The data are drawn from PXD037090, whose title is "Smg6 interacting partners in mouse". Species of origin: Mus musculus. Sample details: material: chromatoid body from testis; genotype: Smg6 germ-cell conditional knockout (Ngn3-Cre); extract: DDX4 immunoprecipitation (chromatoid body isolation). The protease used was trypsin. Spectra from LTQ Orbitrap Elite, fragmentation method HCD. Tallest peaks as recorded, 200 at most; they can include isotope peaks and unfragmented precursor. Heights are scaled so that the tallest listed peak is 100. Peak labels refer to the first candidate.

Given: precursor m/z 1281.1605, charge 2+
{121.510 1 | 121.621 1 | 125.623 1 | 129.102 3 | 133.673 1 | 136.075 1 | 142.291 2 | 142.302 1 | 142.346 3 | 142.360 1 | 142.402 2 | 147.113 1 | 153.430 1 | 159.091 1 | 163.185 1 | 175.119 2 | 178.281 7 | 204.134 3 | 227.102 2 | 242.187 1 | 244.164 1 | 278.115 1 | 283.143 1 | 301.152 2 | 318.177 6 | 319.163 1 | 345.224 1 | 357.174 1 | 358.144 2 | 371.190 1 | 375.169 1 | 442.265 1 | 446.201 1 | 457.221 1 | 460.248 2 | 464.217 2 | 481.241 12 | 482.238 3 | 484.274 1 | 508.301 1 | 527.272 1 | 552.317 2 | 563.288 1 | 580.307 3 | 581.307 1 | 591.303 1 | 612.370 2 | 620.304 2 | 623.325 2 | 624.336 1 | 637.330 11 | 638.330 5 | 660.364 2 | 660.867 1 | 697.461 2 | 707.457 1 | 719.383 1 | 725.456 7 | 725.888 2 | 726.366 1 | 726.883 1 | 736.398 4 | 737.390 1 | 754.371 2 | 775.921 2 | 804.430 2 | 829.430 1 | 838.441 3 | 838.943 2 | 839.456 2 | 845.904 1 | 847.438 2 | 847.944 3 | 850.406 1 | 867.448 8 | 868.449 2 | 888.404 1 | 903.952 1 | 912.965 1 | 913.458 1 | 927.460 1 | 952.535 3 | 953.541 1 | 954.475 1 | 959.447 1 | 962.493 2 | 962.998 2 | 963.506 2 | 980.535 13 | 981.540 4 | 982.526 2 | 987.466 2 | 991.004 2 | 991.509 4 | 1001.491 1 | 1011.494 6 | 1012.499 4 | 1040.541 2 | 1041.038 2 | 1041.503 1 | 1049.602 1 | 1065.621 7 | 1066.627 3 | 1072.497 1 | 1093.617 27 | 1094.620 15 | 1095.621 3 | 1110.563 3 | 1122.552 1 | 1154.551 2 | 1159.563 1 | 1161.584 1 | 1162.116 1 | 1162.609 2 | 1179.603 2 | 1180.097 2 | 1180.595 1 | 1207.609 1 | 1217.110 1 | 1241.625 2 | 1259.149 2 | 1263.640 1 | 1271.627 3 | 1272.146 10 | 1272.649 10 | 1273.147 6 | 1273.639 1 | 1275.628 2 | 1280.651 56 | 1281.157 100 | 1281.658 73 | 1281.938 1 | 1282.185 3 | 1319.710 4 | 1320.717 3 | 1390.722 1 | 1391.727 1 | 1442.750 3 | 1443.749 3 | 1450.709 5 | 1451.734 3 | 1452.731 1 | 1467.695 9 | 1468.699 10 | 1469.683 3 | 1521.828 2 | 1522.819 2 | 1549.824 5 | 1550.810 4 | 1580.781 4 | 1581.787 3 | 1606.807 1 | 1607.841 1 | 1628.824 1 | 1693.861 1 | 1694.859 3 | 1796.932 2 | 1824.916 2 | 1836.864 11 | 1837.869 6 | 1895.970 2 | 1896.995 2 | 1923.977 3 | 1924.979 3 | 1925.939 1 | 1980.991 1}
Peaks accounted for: 147.113 y1+ +K, 204.134 y2+ +G, 318.177 y3+ +N, 481.241 y4+ +Y, 580.307 y5+ +V, 637.330 y6+ +G, 736.398 y7+ +V, 954.475 y9+ +SM, 1011.494 y10+ +G, 1110.563 y11+ +V, 1467.695 y14+ +PEM, 1580.781 y15+ +L, 508.301 b4+, 623.325 b5+ +D, 754.371 b6+ +M, 867.448 b7+ +I, 980.535 b8+ +I, 1093.617 b9+ +L, 1319.710 b11+ +PE, 660.364 b11++, 725.888 b12++ +M, 1549.824 b13+ +V, 1693.861 b15+ +GS, 847.438 b15++, 1824.916 b16+ +M, 912.965 b16++, 1923.977 b17+ +V, 962.493 b17++, 1980.991 b18+ +G, 991.004 b18++, 1040.541 b19++ +V, 1207.609 b22++ +YNG, 129.102 y1-H2O+, 301.152 y3-NH3+, 464.217 y4-NH3+, 563.288 y5-NH3+, 620.304 y6-NH3+, 719.383 y7-NH3+, 850.406 y8-NH3+, 838.441 b15-H2O++, 903.952 b16-H2O++, 726.366 a6+, 839.456 a7+, 952.535 a8+, 1065.621 a9+, 1521.828 a13+, 1796.932 a16+, 1272.146 precursor-NH3++, 1280.651 precursor++, 227.102 internal PE, 278.115 internal YN, 358.144 internal PEM, 375.169 internal MVGS, 136.075 immonium Y, 581.307 y5+ isotope, 638.330 y6+ isotope, 660.867 b11++ isotope, 838.943 b15-H2O++ isotope, 847.944 b15++ isotope, 868.449 b7+ isotope, 953.541 a8+ isotope, 962.998 b17++ isotope, 963.506 b17++ 2nd isotope, 981.540 b8+ isotope, 991.509 b18++ isotope, 1012.499 y10+ isotope, 1041.038 b19++ isotope, 1066.627 a9+ isotope, 1094.620 b9+ isotope, 1095.621 b9+ 2nd isotope, 1272.649 precursor-NH3++ isotope, 1273.147 precursor-NH3++ 2nd isotope, 1273.639 precursor-NH3++ 3rd isotope, 1281.157 precursor++ isotope, 1281.658 precursor++ 2nd isotope, 1320.717 b11+ isotope, 1468.699 y14+ isotope, 1522.819 a13+ isotope, 1581.787 y15+ isotope, 1694.859 b15+ isotope, 1924.979 b17+ isotope
Rank 1: THLRDMIILPEMVGSMVGVYNGK isolated at M+1 (confidence 90%)
Modifications: none | Molecular formula: C112H186N30O32S3 | Theoretical neutral mass: 2559.3012 Da | Cleavages seen: 18 of 22